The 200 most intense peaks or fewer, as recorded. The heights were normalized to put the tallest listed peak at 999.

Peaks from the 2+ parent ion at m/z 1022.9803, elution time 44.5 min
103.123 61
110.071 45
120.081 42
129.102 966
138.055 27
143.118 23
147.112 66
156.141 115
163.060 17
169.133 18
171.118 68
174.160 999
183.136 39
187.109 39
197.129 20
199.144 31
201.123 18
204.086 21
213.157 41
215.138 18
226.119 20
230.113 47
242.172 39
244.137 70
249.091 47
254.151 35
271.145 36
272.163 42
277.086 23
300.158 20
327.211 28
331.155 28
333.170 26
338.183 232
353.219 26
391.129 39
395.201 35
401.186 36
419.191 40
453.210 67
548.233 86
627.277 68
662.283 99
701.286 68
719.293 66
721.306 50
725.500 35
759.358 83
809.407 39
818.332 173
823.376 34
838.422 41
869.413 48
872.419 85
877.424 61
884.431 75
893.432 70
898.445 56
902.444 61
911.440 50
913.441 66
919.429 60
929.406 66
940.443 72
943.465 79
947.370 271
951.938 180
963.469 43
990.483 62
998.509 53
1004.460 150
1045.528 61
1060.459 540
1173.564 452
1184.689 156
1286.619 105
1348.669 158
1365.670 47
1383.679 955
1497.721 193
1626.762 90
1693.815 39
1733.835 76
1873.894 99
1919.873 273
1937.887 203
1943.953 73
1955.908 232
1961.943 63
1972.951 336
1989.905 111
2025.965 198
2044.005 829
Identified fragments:
  338.183 y2 +YR
  453.210 y3 +D
  818.332 y6 +SYD
  947.370 y7 +E
  1060.459 y8 +I
  1286.619 y10 +II
  1383.679 y11 +P
  1497.721 y12 +N
  1626.762 y13 +E
  272.163 b3 +IGT
  419.191 b4 +M(+15.99)
  548.233 b5 +E
  662.283 b6 +N
  872.419 b8 +PI
  1365.670 y11-18
  929.406 y15-17^2
  254.151 b3-18
  401.186 b4-18
  143.118 a2
  391.129 internal-M(+15.99)EN
Putative IDs:
- IGTM(+15.99)ENPIIIESYDDYR, confident
PTMs: oxidation on M4 | Precursor mass error: +0.1 ppm | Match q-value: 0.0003 | Order not fixed by the main ion series: I1-T3, S12-D14, Y16-R17

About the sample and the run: Protein digestion was performed with trypsin.